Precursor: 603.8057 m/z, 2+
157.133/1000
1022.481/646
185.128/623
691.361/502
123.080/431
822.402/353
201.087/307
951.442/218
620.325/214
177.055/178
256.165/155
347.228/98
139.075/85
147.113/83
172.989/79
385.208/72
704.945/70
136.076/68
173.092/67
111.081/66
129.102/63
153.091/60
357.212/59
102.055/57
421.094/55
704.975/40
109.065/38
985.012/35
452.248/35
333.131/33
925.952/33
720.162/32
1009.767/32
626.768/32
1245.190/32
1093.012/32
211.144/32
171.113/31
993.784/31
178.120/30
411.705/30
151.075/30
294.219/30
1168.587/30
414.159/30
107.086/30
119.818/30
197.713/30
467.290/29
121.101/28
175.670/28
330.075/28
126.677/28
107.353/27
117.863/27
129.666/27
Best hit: AIAEMAGSESIK
Reliability: near certain, 99%
Modifications: none; Elemental formula: C50H87N13O19S; Share of listed intensity explained: 69%; Protein's organism: Synechocystis sp.; Neutral mass: 1205.597 Da; Order not fixed by the main ion series: A1-I2, G7-E9, S10-I11
Annotation: a2 = 157.133, y10 = 1022.481, b2 = 185.128, y7 = 691.361, y8 = 822.402, int(AE) = 201.087, y9 = 951.442, y6 = 620.325, b3 = 256.165, y3 = 347.228, y1 = 147.113, b4 = 385.208, int(AE-CO) = 173.092, y1-H2O = 129.102, a4 = 357.212, Imm-E = 102.055, y8²⁺ = 411.705

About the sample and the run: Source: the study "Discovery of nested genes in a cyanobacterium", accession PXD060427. The sample material stems from Synechocystis sp. PCC 6803. Conditions of this sample: strain: PCC 6803 wild type; material: cells; genotype: wild type carrying rhamnose-inducible FLAG-tagged protein plasmid; medium: CD medium, high-density cultivation; time: 24 h after rhamnose induction; extract: anti-FLAG co-immunoprecipitation eluate. Peptides were generated by digestion with trypsin. The instrument used was Q Exactive HF. These are deconvoluted peaks, so an ion of higher charge, the precursor included, can appear at its 1+ m/z.